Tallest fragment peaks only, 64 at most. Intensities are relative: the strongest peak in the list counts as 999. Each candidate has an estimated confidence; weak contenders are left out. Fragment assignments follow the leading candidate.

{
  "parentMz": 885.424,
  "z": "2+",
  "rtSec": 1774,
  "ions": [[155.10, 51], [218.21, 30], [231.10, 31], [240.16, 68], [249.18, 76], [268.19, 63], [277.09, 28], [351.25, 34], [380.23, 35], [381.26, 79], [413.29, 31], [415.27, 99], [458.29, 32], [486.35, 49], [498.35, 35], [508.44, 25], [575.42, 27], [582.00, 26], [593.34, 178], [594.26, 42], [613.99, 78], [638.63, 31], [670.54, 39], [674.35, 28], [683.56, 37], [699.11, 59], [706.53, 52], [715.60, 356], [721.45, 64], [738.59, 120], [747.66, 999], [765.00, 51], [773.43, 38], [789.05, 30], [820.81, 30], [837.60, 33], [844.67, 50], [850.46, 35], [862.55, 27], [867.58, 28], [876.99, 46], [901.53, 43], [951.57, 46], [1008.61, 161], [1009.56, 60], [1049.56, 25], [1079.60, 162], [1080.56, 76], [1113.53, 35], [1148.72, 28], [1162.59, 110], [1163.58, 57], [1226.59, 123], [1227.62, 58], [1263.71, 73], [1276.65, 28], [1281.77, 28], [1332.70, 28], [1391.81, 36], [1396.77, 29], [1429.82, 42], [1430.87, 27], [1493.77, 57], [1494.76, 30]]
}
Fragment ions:
m/z 747.66: y14++
m/z 593.34: y5
m/z 1079.60: y10
m/z 1008.61: y9
m/z 1226.59: y11
m/z 738.59: y14-H2O++
m/z 381.26: y3
m/z 613.99: y11++
m/z 1080.56: y10 13C
m/z 249.18: a2
m/z 721.45: y6
m/z 1009.56: y9 13C
m/z 1227.62: y11 13C
m/z 1493.77: y14
m/z 951.57: y8
m/z 594.26: y5 13C
m/z 670.54: y12++
m/z 850.46: y7
m/z 413.29: b4-H2O
m/z 218.21: y2
m/z 1494.76: y14 13C
m/z 1396.77: y13
m/z 277.09: b2
m/z 674.35: b6-NH3
m/z 575.42: y5-H2O
m/z 1049.56: b10
Assignment: EFPGIM(+15.99)AGTEKPDYAK
Assignment confidence: confident
Could also be: -
Formula: C79H120N18O26S | Matched intensity: 58% | Residues the ladder does not order: E1-F2, P12-D13, A15-K16

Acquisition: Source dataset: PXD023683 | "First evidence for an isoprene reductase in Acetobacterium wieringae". The sample: organism: enrichment culture (Acetobacterium wieringae and Comamonas sp.); material: cells; medium: H2/bicarbonate minimal medium; treatment: no isoprene; time: 10 days. Enzyme used for proteolysis: trypsin. Instrument used: Orbitrap Fusion Lumos. Fragmentation used: HCD. Fragment masses are of low resolution, good to about 0.5 m/z.